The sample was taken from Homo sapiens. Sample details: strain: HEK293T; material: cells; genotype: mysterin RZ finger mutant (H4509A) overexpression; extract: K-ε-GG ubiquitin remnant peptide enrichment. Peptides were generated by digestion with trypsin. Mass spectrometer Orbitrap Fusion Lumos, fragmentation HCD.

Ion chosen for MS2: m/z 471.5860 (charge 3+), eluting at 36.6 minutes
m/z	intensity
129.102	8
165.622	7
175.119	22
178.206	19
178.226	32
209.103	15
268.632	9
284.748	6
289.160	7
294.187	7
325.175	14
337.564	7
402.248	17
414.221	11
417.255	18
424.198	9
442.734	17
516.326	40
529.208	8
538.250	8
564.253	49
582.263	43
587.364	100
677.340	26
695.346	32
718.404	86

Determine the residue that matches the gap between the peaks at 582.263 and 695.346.
The step is 113.083; leucine or isoleucine (L/I) has residue mass 113.084 and matches it.

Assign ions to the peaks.
ion	m/z
y1	175.119
b2	209.103
y4(2+)	294.187
y2	417.255
b4	424.198
y3	516.326
b6-18	564.253
b6	582.263
y4	587.364
b7-18	677.340
b7	695.346
y5	718.404

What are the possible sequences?
HAQSGTIMAVK(gg)R 0.99